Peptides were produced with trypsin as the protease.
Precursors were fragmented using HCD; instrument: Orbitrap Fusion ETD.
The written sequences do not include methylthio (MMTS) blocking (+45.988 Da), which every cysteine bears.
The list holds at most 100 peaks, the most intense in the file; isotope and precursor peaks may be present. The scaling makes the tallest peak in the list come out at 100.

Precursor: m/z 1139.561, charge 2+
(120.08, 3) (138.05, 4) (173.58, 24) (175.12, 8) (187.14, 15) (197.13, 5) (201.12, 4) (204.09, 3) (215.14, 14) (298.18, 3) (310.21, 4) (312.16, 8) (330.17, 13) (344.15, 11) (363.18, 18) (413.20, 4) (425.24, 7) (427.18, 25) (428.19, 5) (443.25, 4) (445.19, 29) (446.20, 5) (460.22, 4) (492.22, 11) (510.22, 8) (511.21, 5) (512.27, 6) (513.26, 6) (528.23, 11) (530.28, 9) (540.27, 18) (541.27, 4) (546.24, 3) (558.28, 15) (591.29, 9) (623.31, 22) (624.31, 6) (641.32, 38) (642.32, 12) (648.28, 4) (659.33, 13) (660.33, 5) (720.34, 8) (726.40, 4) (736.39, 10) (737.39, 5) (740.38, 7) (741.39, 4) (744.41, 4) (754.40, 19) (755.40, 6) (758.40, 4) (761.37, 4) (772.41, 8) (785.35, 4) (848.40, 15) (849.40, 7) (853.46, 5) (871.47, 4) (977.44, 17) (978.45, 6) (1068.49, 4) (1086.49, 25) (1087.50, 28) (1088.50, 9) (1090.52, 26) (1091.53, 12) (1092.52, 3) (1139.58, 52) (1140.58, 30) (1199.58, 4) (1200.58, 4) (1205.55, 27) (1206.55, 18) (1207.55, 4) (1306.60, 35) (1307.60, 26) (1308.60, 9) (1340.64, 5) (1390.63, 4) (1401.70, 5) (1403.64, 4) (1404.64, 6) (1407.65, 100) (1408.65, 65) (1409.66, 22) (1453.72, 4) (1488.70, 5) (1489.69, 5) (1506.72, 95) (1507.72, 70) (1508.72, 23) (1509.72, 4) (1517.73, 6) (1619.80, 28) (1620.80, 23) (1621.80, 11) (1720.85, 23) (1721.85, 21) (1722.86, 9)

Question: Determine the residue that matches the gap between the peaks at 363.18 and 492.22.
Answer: Taking the difference yields 129.04, in agreement with glutamate (E), residue mass 129.04.

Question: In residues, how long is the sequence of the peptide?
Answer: 20 residues long.

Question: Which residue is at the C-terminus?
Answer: Arginine [R].

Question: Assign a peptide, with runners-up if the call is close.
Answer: TLDDLTIVTTDLEQEVEGMR, 99%

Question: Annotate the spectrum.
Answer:
  175.12 y1
  187.14 a2
  197.13 b2-H2O
  201.12 internal VT
  215.14 b2
  312.16 b3-H2O
  330.17 b3
  344.15 internal LDD
  363.18 y3
  427.18 b4-H2O
  428.19 b4-H2O M+1
  443.25 internal DLTI
  445.19 b4
  446.20 b4 M+1
  492.22 y4
  530.28 a5
  540.27 b5-H2O
  541.27 b5-H2O M+1
  558.28 b5
  591.29 y5
  641.32 b6-H2O
  642.32 b6-H2O M+1
  659.33 b6
  660.33 b6 M+1
  720.34 y6
  754.40 b7-H2O
  755.40 b7-H2O M+1
  772.41 b7
  848.40 y7
  849.40 y7 M+1
  853.46 b8-H2O
  977.44 y8
  978.45 y8 M+1
  1090.52 y9
  1091.53 y9 M+1
  1092.52 y9 M+2
  1205.55 y10
  1206.55 y10 M+1
  1207.55 y10 M+2
  1306.60 y11
  1307.60 y11 M+1
  1308.60 y11 M+2
  1407.65 y12
  1408.65 y12 M+1
  1409.66 y12 M+2
  1488.70 y13-H2O
  1489.69 y13-H2O M+1
  1506.72 y13
  1507.72 y13 M+1
  1508.72 y13 M+2
  1509.72 y13 M+3
  1619.80 y14
  1620.80 y14 M+1
  1621.80 y14 M+2
  1720.85 y15
  1721.85 y15 M+1
  1722.86 y15 M+2

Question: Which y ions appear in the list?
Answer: y1, y3, y4, y5, y6, y7, y8, y9, y10, y11, y12, y13, y14 and y15.